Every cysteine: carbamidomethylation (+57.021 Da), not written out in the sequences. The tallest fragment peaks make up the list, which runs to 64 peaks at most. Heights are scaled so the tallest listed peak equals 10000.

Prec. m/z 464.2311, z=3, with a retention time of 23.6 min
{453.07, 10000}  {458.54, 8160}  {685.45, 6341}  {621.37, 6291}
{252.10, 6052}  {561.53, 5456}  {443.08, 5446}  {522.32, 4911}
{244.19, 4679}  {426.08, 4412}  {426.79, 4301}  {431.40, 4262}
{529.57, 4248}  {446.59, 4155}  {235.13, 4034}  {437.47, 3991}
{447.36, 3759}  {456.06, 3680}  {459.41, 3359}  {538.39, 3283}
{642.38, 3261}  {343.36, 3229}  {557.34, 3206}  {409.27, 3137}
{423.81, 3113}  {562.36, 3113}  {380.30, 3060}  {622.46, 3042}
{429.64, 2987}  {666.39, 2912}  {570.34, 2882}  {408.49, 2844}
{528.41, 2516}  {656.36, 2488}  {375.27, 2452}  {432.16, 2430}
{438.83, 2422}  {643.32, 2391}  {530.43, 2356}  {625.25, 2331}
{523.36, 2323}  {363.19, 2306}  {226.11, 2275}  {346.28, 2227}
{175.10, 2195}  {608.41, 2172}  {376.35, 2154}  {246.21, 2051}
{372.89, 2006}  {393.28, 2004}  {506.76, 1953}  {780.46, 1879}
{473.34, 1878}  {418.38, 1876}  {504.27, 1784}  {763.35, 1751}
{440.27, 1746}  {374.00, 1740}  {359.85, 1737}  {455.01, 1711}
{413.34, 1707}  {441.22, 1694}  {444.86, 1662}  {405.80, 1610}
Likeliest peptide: NHQFDKVEM(+15.99)VK (confident, 99%)
PTMs: oxidation on M9 | Intensity explained: 26% | Stretches of unproven order: N1-H2, F4-D5, V10-K11
What each peak is: parent-H2O+++ at 458.54; y5 at 621.37; b2 at 252.10; y4 at 522.32; b5 at 642.38; b3 at 380.30; y5 M+1 at 622.46; y9++ at 570.34; y6++ or y3-H2O at 375.27; y4 M+1 at 523.36; b3-NH3 at 363.19; y2 at 246.21; y3 at 393.28; y8++ at 506.76; y4-H2O at 504.27

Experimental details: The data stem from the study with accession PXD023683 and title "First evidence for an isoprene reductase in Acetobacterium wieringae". Sample conditions: organism: enrichment culture (Acetobacterium wieringae and Comamonas sp.); material: cells; medium: H2/bicarbonate minimal medium; treatment: isoprene; time: 10 days. Cleaved with trypsin. The measurements used Orbitrap Fusion Lumos as the mass spectrometer and HCD for fragmentation. Low-resolution MS/MS; allow 0.5 m/z on fragment masses.